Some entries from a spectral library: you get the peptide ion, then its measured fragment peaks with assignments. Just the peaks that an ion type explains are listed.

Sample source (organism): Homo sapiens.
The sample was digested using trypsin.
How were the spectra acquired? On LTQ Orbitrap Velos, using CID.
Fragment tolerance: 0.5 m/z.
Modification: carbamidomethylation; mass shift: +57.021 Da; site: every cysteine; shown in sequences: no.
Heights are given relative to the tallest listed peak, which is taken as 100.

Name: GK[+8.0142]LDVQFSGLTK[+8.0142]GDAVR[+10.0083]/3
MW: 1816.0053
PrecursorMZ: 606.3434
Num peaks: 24
194.12 3 b2+
289.24 4 b3-H2O+
355.27 9 y3+
422.29 4 b4+
467.88 7 y9++
511.24 8 y10++
527.25 24 y5+
528.22 6 y5+ M+1
632.36 3 b6-NH3+
649.10 12 y12++
663.40 9 y6+
698.49 38 y13++
756.04 58 y14++
764.43 12 y7+
765.45 3 y7+ M+1
812.59 100 y15++
877.49 2 y8+
934.50 8 y9+
935.51 2 y9+ M+1
940.41 4 b9+
1021.58 5 y10+
1022.49 3 y10+ M+1
1168.64 6 y11+
1169.70 3 y11+ M+1
Assignment confidence: 0.99

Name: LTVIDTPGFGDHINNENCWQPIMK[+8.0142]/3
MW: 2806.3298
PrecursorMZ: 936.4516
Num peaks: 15
496.23 12 y4+
542.27 4 b5+
606.33 3 y5-H2O+
1034.41 18 y17++
1074.45 11 y18-NH3++ or y18-H2O++
1083.13 100 y18++
1133.59 33 y19++
1182.18 14 y20-H2O++
1191.12 72 y20++
1238.76 14 y21-H2O++
1247.71 59 y21++
1297.10 18 y22++
1327.60 4 y10+
1441.62 4 y11+
1691.74 3 y13+
Assignment confidence: 0.99

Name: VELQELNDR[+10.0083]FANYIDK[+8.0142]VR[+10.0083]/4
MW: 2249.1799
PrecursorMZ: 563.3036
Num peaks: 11
201.06 3 a2+
229.15 3 b2+
535.34 5 y4+
536.26 1 y4+ M+1
594.47 9 y14+++
631.53 18 y5-NH3+ or y15-NH3+++
637.07 17 y15+++
674.91 100 y16+++
712.39 3 b6+
717.93 14 y17+++
769.78 2 y12++
Assignment confidence: 0.99

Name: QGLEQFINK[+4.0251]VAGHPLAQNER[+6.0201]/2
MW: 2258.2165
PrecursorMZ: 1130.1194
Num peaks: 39
539.14 9 b5-NH3+
552.17 4 y4+
623.24 9 y5+
685.17 4 b6-H2O+
686.24 30 b6-NH3+
687.19 6 b6-NH3+ M+1
816.38 8 b7+
833.41 100 y7+
834.36 22 y7+ M+1
907.65 13 y16-H2O++
912.34 5 b8-H2O+
916.41 8 y16++
970.45 20 y8+
971.33 6 y8+ M+1
1027.40 47 y9+
1028.34 21 y9+ M+1
1044.54 5 b9-H2O+
1098.45 82 y10+
1099.42 41 y10+ M+1
1143.53 4 b10-H2O+
1144.52 10 b10-NH3+
1145.58 6 b10-NH3+ M+1
1197.49 47 y11+
1198.52 21 y11+ M+1
1214.68 5 b11-H2O+
1329.66 18 y12+
1330.61 9 y12+ M+1
1408.59 17 b13-H2O+
1409.58 36 b13-NH3+
1410.58 27 b13-NH3+ M+1
1426.68 9 b13+
1427.67 5 b13+ M+1
1443.64 23 y13+
1444.64 19 y13+ M+1
1556.82 12 y14+
1557.87 7 y14+ M+1
1619.91 6 b15-NH3+
1703.79 5 y15+
1704.82 4 y15+ M+1
Assignment confidence: 0.99